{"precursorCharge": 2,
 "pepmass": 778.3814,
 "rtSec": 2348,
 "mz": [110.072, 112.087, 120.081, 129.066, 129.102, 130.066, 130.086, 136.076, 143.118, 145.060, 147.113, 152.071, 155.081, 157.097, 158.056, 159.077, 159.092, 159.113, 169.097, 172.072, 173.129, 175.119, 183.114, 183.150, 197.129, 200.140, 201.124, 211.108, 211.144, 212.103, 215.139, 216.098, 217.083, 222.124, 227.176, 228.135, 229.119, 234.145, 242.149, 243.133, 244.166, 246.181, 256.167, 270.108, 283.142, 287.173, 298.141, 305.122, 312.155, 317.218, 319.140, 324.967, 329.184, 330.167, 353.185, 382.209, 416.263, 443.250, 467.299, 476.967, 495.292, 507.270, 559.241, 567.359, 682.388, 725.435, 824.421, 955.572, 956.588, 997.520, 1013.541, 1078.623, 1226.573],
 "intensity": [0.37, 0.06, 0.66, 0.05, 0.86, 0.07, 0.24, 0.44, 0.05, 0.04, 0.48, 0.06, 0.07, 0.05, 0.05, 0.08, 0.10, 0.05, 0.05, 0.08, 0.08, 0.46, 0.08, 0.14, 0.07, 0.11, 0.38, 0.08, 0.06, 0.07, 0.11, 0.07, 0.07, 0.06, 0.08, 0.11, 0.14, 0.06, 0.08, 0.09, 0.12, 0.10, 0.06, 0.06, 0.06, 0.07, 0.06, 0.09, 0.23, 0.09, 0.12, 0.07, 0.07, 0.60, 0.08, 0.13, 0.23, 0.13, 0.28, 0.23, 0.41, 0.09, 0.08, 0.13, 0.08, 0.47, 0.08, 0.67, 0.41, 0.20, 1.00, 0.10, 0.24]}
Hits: {"[Formyl]-SLTNDWEDHLAVK": "probable"}
Modified residues: formylation on the N-terminus
Elemental formula: C68H102N18O24
From protein: Heat shock protein HSP 90-beta (Hsp90ab1, P11499)
Position in protein: 307-319
Protein's organism: Mus musculus
Stretches of unproven order: S1-L2, N4-D5, W6-E7, H9-L10
Fragment assignments: {"H immonium": 110.072, "y1-H2O": 129.102, "y1-NH3": 130.086, "y1": 147.113, "W immonium": 159.092, "a2": 201.124, "b2-H2O": 211.108, "b2": 229.119, "y2": 246.181, "b3-H2O": 312.155, "y3": 317.218, "internal LTN": 329.184, "b3": 330.167, "b5": 559.241, "y5": 567.359, "y6": 682.388, "y8": 997.520, "y10": 1226.573}

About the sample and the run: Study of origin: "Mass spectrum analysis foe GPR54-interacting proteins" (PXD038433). Sample organism: Mus musculus. Experimental condition: strain: RAW264.7; material: macrophage cell line whole-cell lysate; time: 20 minutes; extract: anti-Gpr54 immunoprecipitation, on-bead tryptic digest. Digested with trypsin. Note that the data were acquired on Q Exactive with HCD fragmentation.